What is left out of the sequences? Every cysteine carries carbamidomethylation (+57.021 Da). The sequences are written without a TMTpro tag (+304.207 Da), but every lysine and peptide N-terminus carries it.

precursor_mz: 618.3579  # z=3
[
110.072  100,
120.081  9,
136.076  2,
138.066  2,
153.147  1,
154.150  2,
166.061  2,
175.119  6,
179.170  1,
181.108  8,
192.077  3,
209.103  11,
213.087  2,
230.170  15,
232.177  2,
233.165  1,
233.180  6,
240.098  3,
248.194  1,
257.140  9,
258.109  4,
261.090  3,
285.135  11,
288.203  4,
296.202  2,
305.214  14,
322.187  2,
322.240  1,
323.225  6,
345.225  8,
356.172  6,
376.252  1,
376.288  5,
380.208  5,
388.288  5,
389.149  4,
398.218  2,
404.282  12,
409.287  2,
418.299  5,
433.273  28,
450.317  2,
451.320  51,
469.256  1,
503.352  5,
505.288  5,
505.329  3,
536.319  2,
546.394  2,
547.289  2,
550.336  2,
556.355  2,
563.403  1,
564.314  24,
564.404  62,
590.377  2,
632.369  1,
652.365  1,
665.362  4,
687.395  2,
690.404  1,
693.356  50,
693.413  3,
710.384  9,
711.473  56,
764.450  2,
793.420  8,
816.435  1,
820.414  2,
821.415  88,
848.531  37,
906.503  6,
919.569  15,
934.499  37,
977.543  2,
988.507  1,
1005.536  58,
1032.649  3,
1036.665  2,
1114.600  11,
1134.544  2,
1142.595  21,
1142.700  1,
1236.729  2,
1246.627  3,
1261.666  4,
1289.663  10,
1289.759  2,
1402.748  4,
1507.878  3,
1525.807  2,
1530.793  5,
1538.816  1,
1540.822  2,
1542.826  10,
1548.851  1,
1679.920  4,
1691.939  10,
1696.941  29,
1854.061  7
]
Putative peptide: QMEQIAHFLK
Conf.: very strong
Mods: only the fixed ones
Monoisotopic mass: 1852.0526 Da
Precursor mass error: -0.4 ppm
Cleavages seen: 9 of 9
Source protein: Transgelin (TAGLN, A0A9F2KU61)
Residues: 131-140
Order not fixed by the main ion series: none
Fragment assignments: 110.072 Imm-H, 821.415 b4, 564.404 y2, 1005.536 b6, 711.473 y3, 451.320 y1, 693.356 b3, 934.499 b5, 848.531 y4, 433.273 b1, 564.314 b2, 1142.595 b7, 919.569 y5, 305.214 cleaved tag, 285.135 internal HF, 1114.600 a7, 209.103 internal AH, 1289.663 b8, 257.140 internal HF-CO, 120.081 Imm-F, 181.108 internal AH-CO, 793.420 a4, 906.503 a5, 356.172 internal AHF, 665.362 a3, 1261.666 a8, 1402.748 b9, 389.149 internal MEQ, 258.109 internal EQ, 261.090 internal ME, 240.098 internal EQ-H2O, 1032.649 y6, 536.319 a2, 547.289 b2-NH3, 546.394 y2-H2O, 322.187 internal IAH, 977.543 a6, 398.218 internal HFL, 1289.759 y8, 469.256 internal IAHF, 988.507 b6-NH3

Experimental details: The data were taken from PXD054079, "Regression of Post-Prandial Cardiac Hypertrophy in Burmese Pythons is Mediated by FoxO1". Organism of origin: Python bivittatus. The digest was prepared with trypsin. The instrument used was Q Exactive HF-X. These are deconvoluted peaks, so an ion of higher charge, the precursor included, can appear at its 1+ m/z.